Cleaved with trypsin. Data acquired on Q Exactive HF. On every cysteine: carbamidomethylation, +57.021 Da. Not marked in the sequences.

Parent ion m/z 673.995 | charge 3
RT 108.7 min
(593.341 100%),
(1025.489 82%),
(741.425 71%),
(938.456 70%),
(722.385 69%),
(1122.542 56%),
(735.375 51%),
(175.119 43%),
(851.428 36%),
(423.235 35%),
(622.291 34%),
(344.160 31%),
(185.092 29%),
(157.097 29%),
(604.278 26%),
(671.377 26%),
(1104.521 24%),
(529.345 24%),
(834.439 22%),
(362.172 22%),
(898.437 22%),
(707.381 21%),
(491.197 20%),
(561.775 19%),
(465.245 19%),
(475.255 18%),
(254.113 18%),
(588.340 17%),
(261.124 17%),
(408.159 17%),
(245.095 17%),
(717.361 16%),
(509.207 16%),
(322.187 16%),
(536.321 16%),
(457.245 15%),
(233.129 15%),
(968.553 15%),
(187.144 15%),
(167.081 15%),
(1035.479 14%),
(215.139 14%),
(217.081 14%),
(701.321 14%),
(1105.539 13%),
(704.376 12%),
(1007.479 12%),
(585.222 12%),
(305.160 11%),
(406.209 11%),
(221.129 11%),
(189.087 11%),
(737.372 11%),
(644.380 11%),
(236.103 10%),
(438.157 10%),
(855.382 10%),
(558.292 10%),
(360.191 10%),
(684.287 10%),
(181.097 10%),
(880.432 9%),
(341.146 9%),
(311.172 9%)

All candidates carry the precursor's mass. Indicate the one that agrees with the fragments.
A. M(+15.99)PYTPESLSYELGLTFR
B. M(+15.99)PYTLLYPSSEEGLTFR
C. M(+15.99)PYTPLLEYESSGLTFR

Choose B, M(+15.99)PYTLLYPSSEEGLTFR. Match counts for b and y ions: 8 for A, 17 for B and 8 for C.

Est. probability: 99%
Fragment ions:
| m/z | ion |
|---|---|
| 157.10 | internal PS-28 |
| 167.08 | internal PS-18 |
| 175.12 | y1 |
| 181.10 | b2-64 |
| 185.09 | internal PS |
| 187.14 | internal TL-28 |
| 189.09 | internal SE-28 |
| 215.14 | internal TL |
| 217.08 | internal SE |
| 233.13 | internal PY-28 |
| 245.10 | b2 |
| 261.12 | internal PY |
| 305.16 | y2-17 |
| 322.19 | y2 |
| 344.16 | b3-64 |
| 362.17 | internal PYT |
| 406.21 | y3-17 |
| 408.16 | b3 |
| 423.24 | y3 |
| 475.26 | internal PYTL |
| 491.20 | b4-18 |
| 509.21 | b4 |
| 536.32 | y4 |
| 558.29 | b5-64 |
| 561.78 | y10^2 |
| 588.34 | internal PYTLL |
| 593.34 | y5 |
| 604.28 | b5-18 |
| 622.29 | b5 |
| 671.38 | b6-64 |
| 704.38 | y6-18 |
| 707.38 | a6 |
| 717.36 | b6-18 |
| 722.39 | y6 |
| 735.38 | b6 |
| 834.44 | b7-64 |
| 851.43 | y7 |
| 880.43 | b7-18 |
| 898.44 | b7 |
| 938.46 | y8 |
| 1007.48 | y9-18 |
| 1025.49 | y9 |
| 1122.54 | y10 |